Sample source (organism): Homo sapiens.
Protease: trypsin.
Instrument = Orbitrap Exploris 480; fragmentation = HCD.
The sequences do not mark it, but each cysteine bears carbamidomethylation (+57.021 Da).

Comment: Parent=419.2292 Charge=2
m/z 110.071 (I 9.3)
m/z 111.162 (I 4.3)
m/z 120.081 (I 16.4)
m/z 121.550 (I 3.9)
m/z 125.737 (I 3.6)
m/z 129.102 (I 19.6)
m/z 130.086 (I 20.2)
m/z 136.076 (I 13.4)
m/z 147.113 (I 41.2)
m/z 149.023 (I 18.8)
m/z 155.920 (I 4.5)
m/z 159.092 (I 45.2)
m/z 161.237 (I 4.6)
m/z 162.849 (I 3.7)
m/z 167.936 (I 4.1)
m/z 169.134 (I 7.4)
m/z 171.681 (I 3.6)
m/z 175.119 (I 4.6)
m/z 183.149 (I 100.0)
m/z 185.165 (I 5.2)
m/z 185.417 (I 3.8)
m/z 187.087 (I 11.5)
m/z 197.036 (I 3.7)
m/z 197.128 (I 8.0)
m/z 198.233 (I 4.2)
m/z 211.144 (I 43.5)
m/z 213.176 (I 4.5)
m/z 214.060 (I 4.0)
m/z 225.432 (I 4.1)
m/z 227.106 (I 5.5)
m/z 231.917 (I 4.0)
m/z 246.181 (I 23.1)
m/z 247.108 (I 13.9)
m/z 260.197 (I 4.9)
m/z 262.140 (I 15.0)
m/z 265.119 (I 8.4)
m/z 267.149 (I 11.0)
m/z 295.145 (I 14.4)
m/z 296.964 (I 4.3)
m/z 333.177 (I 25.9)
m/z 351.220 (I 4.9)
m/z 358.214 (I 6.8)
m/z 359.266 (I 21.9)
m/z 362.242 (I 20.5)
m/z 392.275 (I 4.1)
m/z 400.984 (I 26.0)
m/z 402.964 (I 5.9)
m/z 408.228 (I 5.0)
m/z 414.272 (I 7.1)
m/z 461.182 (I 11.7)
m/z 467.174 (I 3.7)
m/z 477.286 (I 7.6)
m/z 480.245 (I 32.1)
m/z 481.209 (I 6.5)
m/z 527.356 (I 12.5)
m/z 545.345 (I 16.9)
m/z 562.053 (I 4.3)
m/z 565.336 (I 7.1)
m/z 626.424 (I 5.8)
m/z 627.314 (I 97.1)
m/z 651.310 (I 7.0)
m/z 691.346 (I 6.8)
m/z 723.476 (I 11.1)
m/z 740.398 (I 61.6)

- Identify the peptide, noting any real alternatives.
  PLFFADK
Match confidence: very strong, 99%

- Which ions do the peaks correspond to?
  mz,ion
183.149,a2
627.314,y5
740.398,y6
211.144,b2
147.113,y1
480.245,y4
333.177,y3
130.086,y1-17
129.102,y1-18
120.081,Imm-F
262.140,y2
295.145,internal FF
267.149,internal FF-28
358.214,b3
691.346,b6
481.209,internal FFAD
408.228,internal LFF